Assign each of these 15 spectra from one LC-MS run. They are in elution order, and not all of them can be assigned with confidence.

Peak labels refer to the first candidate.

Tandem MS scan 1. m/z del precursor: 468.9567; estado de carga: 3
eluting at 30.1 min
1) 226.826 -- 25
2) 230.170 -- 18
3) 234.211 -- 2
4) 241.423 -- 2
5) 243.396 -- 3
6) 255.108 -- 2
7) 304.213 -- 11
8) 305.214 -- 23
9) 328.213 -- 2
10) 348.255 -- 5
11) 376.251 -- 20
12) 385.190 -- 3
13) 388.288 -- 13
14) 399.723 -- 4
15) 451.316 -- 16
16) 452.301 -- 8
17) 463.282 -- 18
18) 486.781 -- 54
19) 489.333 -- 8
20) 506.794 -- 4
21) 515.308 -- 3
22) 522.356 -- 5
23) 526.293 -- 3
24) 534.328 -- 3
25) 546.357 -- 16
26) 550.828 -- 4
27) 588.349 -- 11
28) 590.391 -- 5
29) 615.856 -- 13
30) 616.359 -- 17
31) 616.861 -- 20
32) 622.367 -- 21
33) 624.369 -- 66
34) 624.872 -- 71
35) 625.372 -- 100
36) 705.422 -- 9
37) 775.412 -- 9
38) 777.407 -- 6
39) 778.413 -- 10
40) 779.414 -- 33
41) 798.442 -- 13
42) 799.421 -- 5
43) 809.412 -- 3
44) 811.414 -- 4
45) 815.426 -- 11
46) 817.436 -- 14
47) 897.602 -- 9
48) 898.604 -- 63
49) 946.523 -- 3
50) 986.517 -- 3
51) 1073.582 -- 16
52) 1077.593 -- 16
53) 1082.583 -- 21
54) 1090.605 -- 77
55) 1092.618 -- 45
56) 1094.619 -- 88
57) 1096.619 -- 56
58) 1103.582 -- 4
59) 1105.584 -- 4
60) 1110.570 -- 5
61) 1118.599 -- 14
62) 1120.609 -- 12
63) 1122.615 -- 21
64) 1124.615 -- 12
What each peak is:
451.32	y1
304.21	y2 2+
515.31	y6 2+
376.25	b1
489.33	b2
546.36	b3
798.44	b5
399.72	b5 2+
590.39	y2-NH3
705.42	y3-NH3
506.79	y6-NH3 2+
348.26	a1
463.28	precursor-NH3 3+
305.21	tag ion
Top candidate: [TMTpro]-ALGHDRK[TMTpro]
Confidence: 90%

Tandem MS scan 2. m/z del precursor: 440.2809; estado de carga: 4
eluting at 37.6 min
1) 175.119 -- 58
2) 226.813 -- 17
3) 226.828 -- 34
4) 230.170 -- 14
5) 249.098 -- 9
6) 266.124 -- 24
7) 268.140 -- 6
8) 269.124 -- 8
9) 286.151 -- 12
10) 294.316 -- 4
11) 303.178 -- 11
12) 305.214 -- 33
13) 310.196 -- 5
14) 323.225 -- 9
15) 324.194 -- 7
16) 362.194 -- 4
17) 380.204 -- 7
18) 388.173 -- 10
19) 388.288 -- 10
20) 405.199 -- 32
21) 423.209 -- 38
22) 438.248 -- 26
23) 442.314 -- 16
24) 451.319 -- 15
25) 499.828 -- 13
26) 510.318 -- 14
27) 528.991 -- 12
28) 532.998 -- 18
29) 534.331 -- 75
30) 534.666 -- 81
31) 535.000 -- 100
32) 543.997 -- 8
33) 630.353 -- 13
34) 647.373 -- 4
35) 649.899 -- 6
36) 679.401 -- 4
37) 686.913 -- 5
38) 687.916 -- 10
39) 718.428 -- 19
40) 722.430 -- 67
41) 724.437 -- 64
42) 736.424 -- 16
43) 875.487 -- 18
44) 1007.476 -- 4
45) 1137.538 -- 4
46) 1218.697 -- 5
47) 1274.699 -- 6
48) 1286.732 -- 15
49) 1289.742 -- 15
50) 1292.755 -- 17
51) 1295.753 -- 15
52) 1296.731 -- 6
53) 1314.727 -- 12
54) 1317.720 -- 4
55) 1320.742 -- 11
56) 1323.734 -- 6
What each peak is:
451.32	y1
442.31	y2 2+
499.83	y3 2+
647.37	b3
324.19	b3 2+
875.49	b5
438.25	b5 2+
630.35	b3-NH3
305.21	tag ion
Top candidate: [TMTpro]-RGEIDK[TMTpro]K[TMTpro]
Confidence: 90%

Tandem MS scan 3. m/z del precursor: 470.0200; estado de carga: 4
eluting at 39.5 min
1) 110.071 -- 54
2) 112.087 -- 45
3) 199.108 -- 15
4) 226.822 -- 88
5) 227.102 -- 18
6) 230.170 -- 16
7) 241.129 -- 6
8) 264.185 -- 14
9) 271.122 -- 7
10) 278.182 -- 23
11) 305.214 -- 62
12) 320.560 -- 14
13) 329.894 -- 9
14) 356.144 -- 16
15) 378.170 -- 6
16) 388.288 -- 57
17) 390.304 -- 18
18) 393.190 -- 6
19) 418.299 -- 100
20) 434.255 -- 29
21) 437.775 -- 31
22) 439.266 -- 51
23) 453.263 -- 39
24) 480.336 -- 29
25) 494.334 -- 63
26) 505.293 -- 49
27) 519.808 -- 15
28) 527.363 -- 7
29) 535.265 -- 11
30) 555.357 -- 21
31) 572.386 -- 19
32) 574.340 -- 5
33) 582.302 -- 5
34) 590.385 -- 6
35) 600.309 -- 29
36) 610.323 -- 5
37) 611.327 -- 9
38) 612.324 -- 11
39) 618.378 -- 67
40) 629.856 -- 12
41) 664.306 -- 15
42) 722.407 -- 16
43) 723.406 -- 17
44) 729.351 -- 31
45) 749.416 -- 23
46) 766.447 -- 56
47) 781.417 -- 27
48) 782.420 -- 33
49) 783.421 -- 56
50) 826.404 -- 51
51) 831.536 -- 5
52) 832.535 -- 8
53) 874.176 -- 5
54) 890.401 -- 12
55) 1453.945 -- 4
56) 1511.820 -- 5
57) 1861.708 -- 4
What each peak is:
393.19	y3
535.27	y5
664.31	y6
890.40	y8
418.30	b1
555.36	b2
278.18	b2 2+
494.33	b3 2+
329.89	b3 3+
600.31	y6-CH4SO
729.35	y7-CH4SO
826.40	y8-CH4SO
390.30	a1
527.36	a2
356.14	internal PEE
110.07	imm H
112.09	imm R-NH3
305.21	tag ion
Top candidate: [TMTpro]-LHK[TMTpro]PEEAAAM[Oxidation]R
Confidence: 98%

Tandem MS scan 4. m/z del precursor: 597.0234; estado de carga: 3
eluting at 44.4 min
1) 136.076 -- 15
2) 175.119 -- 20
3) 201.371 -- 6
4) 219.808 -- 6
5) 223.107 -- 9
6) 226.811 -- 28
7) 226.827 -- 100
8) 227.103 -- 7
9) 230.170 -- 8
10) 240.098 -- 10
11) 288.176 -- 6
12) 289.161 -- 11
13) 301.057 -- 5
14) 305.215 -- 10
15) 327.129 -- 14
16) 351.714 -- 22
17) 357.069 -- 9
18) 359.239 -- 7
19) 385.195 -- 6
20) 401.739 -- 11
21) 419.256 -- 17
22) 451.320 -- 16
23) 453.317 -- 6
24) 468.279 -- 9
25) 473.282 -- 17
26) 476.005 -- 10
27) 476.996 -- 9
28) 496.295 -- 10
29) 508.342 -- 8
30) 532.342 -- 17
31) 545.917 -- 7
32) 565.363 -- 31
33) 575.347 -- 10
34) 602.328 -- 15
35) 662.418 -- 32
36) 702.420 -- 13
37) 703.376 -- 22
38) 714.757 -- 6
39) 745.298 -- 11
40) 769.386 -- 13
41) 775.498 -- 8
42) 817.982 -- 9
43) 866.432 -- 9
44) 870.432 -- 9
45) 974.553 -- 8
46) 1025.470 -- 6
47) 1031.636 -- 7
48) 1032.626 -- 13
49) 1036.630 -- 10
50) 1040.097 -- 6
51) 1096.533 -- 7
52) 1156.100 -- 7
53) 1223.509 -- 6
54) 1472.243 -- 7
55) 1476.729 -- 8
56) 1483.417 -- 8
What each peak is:
451.32	y1
508.34	y2
565.36	y3
702.42	y4
351.71	y4 2+
575.35	b3
974.55	b7
305.22	tag ion
Top candidate: [TMTpro]-AAQQVATLHGGK[TMTpro]
Confidence: 90%

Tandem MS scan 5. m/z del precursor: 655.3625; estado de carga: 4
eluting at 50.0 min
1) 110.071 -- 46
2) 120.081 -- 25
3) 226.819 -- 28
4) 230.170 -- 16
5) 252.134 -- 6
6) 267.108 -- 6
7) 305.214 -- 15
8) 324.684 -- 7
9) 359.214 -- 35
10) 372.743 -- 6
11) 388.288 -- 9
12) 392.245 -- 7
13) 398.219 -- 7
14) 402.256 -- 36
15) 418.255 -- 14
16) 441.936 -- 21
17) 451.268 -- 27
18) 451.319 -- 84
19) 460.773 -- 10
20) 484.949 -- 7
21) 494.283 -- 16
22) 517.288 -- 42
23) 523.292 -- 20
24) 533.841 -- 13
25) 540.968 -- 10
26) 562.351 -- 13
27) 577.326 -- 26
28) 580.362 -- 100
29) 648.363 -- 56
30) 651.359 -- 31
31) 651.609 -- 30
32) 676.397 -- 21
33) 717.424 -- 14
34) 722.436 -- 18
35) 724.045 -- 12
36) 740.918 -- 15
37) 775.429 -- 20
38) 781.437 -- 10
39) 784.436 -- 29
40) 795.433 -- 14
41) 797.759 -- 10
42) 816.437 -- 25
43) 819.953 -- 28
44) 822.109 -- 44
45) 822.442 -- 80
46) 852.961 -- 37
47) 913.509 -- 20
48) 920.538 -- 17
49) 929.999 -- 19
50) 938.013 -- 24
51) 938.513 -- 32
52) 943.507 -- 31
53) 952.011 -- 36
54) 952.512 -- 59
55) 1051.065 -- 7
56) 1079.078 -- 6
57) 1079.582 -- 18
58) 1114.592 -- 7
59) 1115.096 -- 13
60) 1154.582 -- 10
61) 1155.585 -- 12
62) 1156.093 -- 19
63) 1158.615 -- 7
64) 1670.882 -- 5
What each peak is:
451.32	y1
580.36	y2
717.42	y3
359.21	y3 2+
392.25	b1
577.33	b4
648.36	b5
795.43	b6
562.35	y2-H2O
110.07	imm H
120.08	imm F
305.21	tag ion
Top candidate: [TMTpro]-SAGGAFANINRPVSGPTHEK[TMTpro]
Confidence: 90%

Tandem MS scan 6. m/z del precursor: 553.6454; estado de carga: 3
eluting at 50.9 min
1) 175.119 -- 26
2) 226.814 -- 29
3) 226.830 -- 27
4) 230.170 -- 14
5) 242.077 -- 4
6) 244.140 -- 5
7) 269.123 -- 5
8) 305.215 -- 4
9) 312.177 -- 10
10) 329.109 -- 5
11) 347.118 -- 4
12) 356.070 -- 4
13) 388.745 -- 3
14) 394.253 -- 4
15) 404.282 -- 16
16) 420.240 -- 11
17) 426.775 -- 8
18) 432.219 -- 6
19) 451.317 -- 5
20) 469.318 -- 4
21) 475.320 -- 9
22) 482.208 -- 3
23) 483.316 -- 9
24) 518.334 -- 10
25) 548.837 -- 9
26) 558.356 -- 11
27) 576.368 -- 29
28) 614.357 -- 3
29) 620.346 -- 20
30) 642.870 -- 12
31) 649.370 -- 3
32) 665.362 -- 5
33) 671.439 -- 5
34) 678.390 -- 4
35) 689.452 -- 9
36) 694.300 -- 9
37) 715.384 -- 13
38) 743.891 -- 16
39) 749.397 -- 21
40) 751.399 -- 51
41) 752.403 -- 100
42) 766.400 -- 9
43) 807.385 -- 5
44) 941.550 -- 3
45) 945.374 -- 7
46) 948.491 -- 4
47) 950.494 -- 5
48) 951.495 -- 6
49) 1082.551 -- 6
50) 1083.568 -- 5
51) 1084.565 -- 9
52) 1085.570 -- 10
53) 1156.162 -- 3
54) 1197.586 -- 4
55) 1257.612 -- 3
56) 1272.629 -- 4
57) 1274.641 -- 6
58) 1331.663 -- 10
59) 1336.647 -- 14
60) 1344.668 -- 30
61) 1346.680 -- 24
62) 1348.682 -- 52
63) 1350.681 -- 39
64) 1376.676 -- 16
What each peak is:
175.12	y1
432.22	y4
694.30	y6
807.39	y7
620.35	y8 2+
420.24	b1
426.78	b2 2+
483.32	b3 2+
548.84	b4 2+
614.36	b5 2+
642.87	b6 2+
678.39	b7 2+
305.22	tag ion
Top candidate: [TMTpro]-DK[TMTpro]IMMGAER
Confidence: 90%

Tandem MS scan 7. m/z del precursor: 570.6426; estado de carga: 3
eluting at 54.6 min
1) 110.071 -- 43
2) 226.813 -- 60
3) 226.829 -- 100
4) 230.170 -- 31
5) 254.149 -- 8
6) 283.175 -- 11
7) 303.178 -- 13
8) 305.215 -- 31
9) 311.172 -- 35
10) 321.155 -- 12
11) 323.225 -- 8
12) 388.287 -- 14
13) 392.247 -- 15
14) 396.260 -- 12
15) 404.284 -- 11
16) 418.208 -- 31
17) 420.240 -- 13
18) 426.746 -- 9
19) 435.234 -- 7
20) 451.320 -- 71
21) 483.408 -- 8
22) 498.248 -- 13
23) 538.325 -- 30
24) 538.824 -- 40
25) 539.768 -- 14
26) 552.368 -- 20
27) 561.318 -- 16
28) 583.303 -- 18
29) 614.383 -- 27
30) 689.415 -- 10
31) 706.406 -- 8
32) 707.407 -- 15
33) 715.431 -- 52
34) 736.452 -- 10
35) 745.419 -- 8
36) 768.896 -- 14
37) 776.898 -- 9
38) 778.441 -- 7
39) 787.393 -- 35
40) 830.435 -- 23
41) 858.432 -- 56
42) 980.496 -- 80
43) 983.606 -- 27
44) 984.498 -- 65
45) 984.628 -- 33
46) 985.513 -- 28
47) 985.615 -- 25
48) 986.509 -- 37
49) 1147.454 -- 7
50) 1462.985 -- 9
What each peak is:
451.32	y1
614.38	y2
715.43	y3
426.75	y4 2+
420.24	b1
583.30	b2
787.39	b4
858.43	b5
498.25	b6 2+
539.77	b7-H2O 2+
392.25	a1
830.44	a5
110.07	imm H
305.22	tag ion
Top candidate: [TMTpro]-DYFGAHTYK[TMTpro]
Confidence: 99%

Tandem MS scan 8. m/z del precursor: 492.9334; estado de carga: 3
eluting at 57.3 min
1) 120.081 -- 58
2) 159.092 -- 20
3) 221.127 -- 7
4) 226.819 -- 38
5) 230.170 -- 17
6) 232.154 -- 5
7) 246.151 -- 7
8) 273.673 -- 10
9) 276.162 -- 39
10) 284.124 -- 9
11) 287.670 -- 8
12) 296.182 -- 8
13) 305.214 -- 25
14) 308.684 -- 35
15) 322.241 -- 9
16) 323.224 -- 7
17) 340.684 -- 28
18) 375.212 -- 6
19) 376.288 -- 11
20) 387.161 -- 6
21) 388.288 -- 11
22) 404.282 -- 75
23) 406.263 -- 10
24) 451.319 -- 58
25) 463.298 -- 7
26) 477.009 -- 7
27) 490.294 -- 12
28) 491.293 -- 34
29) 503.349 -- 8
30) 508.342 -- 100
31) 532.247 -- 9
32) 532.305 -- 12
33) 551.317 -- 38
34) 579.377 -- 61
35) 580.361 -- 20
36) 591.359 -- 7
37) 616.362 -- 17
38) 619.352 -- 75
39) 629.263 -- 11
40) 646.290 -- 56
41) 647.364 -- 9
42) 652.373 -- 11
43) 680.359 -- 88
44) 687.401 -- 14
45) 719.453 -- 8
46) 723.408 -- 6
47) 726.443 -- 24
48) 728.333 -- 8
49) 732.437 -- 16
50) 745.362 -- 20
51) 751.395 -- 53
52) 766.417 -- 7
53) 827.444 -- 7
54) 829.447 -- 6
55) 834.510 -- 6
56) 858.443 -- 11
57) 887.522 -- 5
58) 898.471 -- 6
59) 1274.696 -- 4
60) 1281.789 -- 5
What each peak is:
532.25	y4
646.29	y5
745.36	y6
858.44	y7
491.29	b1
619.35	b2
732.44	b3
387.16	y3-NH3
629.26	y5-NH3
728.33	y6-NH3
463.30	a1
591.36	a2
159.09	imm W
305.21	tag ion
Top candidate: [TMTpro]-WQIVNQNDR
Confidence: 99%

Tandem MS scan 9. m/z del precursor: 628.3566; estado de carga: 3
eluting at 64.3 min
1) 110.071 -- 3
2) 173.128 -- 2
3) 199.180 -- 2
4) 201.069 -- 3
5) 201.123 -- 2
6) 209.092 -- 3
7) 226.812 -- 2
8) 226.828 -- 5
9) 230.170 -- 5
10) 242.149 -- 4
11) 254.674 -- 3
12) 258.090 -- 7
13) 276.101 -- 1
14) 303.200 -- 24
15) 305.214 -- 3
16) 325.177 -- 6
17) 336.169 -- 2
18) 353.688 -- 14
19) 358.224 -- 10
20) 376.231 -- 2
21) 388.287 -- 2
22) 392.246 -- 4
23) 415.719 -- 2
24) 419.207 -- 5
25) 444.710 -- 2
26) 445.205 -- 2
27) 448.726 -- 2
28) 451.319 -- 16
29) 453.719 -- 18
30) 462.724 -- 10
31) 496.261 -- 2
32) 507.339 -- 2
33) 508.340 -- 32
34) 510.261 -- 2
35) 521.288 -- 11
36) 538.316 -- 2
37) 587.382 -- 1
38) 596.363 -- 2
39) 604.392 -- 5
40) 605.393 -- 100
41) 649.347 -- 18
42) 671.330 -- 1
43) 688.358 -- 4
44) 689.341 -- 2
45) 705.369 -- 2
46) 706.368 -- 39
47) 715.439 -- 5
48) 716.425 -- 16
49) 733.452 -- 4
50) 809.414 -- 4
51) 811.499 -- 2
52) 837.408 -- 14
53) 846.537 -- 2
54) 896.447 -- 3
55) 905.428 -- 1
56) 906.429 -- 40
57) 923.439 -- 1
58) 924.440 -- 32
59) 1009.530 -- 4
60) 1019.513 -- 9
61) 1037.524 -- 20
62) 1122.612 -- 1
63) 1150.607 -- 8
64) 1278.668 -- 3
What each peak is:
451.32	y1
508.34	y2
254.67	y2 2+
605.39	y3
303.20	y3 2+
733.45	y4
846.54	y5
392.25	b1
521.29	b2
649.35	b3
706.37	b4
837.41	b5
924.44	b6
1037.52	b7
1150.61	b8
1278.67	b9
587.38	y3-H2O
715.44	y4-H2O
716.43	y4-NH3
688.36	b4-H2O
689.34	b4-NH3
906.43	b6-H2O
1019.51	b7-H2O
809.41	a5
896.45	a6
1009.53	a7
1122.61	a8
173.13	internal SL-CO
201.12	internal SL
242.15	internal LQ
258.09	internal GMS-H2O
276.10	internal GMS
305.21	tag ion
Top candidate: [TMTpro]-SEQGMSLLQPGK[TMTpro]
Confidence: 99%

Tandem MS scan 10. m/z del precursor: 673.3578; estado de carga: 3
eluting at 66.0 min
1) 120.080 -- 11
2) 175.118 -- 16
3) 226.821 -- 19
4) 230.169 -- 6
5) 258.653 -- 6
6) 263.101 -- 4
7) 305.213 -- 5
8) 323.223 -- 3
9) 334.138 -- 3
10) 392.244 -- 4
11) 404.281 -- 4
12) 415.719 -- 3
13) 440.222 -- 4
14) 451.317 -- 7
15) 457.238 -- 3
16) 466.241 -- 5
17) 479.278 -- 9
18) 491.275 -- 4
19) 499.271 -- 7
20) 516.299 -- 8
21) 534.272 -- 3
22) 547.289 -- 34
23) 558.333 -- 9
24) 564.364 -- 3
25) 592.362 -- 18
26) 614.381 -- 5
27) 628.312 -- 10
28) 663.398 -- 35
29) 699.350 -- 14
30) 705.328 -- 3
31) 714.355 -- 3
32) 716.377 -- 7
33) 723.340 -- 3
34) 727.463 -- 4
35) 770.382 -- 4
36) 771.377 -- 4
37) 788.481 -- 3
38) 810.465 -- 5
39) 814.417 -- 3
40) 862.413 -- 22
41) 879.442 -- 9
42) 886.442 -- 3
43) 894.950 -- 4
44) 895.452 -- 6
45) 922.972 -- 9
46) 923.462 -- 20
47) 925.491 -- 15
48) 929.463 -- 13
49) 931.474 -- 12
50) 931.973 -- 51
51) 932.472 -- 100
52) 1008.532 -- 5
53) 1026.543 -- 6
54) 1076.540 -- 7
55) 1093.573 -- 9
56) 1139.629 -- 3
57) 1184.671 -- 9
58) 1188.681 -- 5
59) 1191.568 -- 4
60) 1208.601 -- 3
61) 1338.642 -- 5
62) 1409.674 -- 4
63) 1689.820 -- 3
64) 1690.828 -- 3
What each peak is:
175.12	y1
516.30	y4
258.65	y4 2+
716.38	y6
879.44	y7
440.22	y7 2+
1093.57	y9
547.29	y9 2+
1208.60	y10
392.24	b1
479.28	b2
592.36	b3
663.40	b4
810.47	b5
925.49	b6
1026.54	b7
1139.63	b8
499.27	y4-NH3
628.31	y5-NH3
699.35	y6-NH3
862.41	y7-NH3
1076.54	y9-NH3
1191.57	y10-NH3
1338.64	y11-NH3
1409.67	y12-NH3
1008.53	b7-H2O
564.36	a3
263.10	internal FD
334.14	internal AFD
120.08	imm F
305.21	tag ion
Top candidate: [TMTpro]-SSLAFDTLYAEGQRR
Confidence: 99%

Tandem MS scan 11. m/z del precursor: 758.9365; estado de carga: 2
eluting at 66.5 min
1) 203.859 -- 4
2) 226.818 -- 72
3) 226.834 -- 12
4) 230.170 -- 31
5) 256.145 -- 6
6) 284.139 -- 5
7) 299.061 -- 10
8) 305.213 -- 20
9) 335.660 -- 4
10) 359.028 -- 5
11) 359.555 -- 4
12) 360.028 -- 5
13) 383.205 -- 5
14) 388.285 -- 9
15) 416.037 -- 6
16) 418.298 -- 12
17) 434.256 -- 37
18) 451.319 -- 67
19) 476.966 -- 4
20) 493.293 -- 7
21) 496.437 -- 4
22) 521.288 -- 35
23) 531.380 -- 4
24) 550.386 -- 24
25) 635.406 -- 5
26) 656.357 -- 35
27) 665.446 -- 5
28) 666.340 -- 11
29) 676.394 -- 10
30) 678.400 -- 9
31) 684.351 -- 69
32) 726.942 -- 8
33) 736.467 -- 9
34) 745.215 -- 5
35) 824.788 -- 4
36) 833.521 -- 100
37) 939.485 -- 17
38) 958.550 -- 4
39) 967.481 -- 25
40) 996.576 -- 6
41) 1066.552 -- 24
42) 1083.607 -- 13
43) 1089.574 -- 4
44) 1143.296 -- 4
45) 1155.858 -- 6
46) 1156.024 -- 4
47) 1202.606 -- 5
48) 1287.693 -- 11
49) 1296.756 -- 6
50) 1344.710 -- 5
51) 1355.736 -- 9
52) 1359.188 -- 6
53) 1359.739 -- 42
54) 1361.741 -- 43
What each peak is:
451.32	y1
550.39	y2
736.47	y3
833.52	y4
996.58	y5
1083.61	y6
434.26	b1
521.29	b2
684.35	b3
967.48	b5
1066.55	b6
666.34	b3-H2O
493.29	a2
656.36	a3
939.49	a5
256.15	internal PW-CO
284.14	internal PW
383.21	internal PWV
305.21	tag ion
Top candidate: [TMTpro]-ESYPWVK[TMTpro]
Confidence: 99%

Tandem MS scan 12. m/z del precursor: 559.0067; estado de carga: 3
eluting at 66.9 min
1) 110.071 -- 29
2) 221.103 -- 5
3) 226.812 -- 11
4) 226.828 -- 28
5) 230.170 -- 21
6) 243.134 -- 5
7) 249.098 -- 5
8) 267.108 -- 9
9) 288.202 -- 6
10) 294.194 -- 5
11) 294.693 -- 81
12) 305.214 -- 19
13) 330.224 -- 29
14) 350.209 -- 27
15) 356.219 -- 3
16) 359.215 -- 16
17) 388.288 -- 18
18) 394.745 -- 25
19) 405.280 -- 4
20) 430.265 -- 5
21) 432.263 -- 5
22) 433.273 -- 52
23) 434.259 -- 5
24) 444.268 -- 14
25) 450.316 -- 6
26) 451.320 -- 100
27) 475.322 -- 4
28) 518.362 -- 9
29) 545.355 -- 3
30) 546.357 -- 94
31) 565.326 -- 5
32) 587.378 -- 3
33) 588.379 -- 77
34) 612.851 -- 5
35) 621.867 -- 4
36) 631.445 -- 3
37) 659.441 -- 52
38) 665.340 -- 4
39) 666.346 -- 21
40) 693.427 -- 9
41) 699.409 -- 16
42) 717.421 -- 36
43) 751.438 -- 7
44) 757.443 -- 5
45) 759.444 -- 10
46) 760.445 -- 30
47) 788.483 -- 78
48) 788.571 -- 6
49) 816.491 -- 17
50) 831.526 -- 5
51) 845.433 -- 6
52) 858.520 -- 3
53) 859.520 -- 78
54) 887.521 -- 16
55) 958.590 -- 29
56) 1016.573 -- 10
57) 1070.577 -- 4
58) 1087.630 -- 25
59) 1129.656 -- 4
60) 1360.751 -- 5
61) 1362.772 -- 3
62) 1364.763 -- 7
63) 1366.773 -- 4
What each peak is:
451.32	y1
588.38	y2
294.69	y2 2+
717.42	y3
359.22	y3 2+
816.49	y4
887.52	y5
444.27	y5 2+
1016.57	y6
1129.66	y7
565.33	y7 2+
621.87	y8 2+
433.27	b1
546.36	b2
659.44	b3
788.48	b4
859.52	b5
958.59	b6
1087.63	b7
612.85	b8 2+
699.41	y3-H2O
350.21	y3-H2O 2+
405.28	a1
518.36	a2
631.45	a3
831.53	a5
243.13	internal LE
249.10	internal EH-H2O
267.11	internal EH
356.22	internal LLE
110.07	imm H
305.21	tag ion
Top candidate: [TMTpro]-QLLEAVEHK[TMTpro]
Confidence: 99%

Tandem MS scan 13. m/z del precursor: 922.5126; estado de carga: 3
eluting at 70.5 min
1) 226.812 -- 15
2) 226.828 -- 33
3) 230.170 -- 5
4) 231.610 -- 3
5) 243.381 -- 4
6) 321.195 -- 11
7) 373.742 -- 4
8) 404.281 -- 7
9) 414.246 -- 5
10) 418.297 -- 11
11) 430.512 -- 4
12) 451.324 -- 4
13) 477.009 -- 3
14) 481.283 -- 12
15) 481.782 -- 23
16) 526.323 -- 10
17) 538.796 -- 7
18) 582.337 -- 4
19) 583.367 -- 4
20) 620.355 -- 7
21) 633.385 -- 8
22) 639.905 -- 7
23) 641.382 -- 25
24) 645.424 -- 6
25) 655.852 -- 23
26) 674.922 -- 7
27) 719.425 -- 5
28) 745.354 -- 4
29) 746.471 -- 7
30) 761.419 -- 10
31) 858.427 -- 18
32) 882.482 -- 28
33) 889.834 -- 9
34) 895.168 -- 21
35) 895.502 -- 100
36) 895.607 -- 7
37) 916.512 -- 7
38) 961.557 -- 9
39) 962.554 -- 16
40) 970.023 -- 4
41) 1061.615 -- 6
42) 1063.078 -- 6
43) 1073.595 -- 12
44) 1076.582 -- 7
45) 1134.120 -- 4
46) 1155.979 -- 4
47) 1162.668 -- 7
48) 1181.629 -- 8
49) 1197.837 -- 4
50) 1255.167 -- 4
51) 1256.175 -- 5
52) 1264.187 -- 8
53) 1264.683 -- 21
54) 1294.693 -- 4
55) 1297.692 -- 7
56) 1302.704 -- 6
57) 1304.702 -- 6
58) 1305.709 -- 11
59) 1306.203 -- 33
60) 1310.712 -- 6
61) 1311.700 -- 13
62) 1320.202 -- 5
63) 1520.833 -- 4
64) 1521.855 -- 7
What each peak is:
414.25	y4
641.38	y6
321.20	y6 2+
1073.60	y20 2+
1181.63	y22 2+
404.28	b1
620.36	b3
719.43	b4
1063.08	b17 2+
582.34	y11-H2O 2+
916.51	precursor-H2O 3+
Top candidate: [TMTpro]-VTDVLLASHENTAQIIDARPAAR
Confidence: 60%

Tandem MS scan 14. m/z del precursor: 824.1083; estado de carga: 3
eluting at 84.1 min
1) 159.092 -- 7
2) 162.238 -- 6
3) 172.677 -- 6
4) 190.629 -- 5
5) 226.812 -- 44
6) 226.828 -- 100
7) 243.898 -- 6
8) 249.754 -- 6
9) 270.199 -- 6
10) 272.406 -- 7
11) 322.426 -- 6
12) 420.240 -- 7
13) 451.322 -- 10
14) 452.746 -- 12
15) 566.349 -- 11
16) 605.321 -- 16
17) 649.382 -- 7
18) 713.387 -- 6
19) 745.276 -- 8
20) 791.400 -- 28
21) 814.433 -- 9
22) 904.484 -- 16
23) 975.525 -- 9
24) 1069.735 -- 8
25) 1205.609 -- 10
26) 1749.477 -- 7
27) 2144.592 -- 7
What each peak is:
451.32	y1
566.35	y2
713.39	y3
814.43	y4
420.24	b1
605.32	b3
791.40	b4
904.48	b5
975.53	b6
1205.61	b8
649.38	y3-CH4SO
159.09	imm W
Top candidate: [TMTpro]-DGQWIATEPLAGLTM[Oxidation]DK[TMTpro]
Confidence: 99%

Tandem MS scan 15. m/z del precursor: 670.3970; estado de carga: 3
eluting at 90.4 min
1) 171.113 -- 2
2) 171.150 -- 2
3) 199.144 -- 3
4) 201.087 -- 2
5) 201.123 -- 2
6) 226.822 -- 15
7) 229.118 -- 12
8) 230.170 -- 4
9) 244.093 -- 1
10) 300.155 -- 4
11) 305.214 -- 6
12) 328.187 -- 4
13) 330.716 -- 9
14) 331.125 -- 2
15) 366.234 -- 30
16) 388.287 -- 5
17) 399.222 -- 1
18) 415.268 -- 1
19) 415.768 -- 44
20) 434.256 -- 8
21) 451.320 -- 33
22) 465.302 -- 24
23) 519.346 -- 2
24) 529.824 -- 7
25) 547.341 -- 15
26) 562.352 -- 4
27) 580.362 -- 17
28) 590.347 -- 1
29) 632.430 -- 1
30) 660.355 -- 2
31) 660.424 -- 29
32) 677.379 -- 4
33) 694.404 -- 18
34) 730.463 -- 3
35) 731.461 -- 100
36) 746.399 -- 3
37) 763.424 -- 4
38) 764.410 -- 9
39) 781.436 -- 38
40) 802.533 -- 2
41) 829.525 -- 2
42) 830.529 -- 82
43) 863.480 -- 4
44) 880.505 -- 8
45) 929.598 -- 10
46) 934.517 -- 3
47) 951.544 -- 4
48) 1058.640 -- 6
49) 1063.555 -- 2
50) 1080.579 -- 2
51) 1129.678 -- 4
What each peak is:
451.32	y1
580.36	y2
694.40	y3
781.44	y4
880.51	y5
951.54	y6
1080.58	y7
434.26	b1
547.34	b2
660.42	b3
731.46	b4
830.53	b5
929.60	b6
1058.64	b7
1129.68	b8
562.35	y2-H2O
677.38	y3-NH3
763.42	y4-H2O
764.41	y4-NH3
863.48	y5-NH3
934.52	y6-NH3
1063.56	y7-NH3
519.35	a2
632.43	a3
802.53	a5
171.11	internal AV
171.15	internal VV-CO
199.14	internal VV
201.09	internal EA
201.12	internal VE-CO
229.12	internal VE
244.09	internal NE
300.16	internal VEA
328.19	internal VVE
331.13	internal SNE
399.22	internal AVVE
305.21	tag ion
Top candidate: [TMTpro]-EILAVVEAVSNEK[TMTpro]
Confidence: 99%

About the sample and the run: The digestion used trypsin. The instrument in this experiment was Orbitrap Fusion Lumos.